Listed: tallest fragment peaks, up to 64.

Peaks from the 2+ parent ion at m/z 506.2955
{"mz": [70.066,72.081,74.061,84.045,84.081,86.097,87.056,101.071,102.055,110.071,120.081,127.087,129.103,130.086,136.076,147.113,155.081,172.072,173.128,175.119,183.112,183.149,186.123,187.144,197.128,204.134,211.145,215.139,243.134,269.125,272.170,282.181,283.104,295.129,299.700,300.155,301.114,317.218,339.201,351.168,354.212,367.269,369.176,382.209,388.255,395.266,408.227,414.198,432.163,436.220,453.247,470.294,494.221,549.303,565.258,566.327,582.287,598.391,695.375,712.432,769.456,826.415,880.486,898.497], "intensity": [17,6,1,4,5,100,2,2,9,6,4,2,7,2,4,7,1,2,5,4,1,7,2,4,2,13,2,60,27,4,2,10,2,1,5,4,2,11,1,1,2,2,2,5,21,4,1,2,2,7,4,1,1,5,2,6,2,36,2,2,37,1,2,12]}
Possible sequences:
1. LEGNPIALGK	confident
Mods: none
Elemental formula: C45H78N12O14
Precursor mass error: +0.4 ppm
Cleavages seen: 8 of 9
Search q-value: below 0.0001
From protein: Mimecan (Ogn, Q62000)
Position in protein: 272-281
Peak identities: 70.066 P immonium, 84.045 E-H2O immonium, 84.081 K-NH3 immonium, 86.097 L/I immonium, 87.056 N immonium, 102.055 E immonium, 129.103 y1-H2O, 130.086 y1-NH3, 147.113 y1, 172.072 GN internal, 183.149 PI-CO internal, 186.123 y2-H2O, 204.134 y2, 211.145 PI internal, 215.139 a2, 243.134 b2, 269.125 GNP internal, 282.181 PIA internal, 283.104 EGN-H2O internal, 299.700 y6++, 300.155 b3, 301.114 EGN internal, 317.218 y3, 382.209 GNPI internal, 388.255 y4, 395.266 PIAL internal, 414.198 b4, 494.221 b5-NH3, 598.391 y6, 695.375 b7, 712.432 y7, 769.456 y8, 880.486 y9-H2O, 898.497 y9

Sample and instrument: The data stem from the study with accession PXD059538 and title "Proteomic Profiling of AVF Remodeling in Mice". The sample was obtained from Mus musculus. Proteins were proteolysed with trypsin. Measurements were performed with Q Exactive HF as the instrument.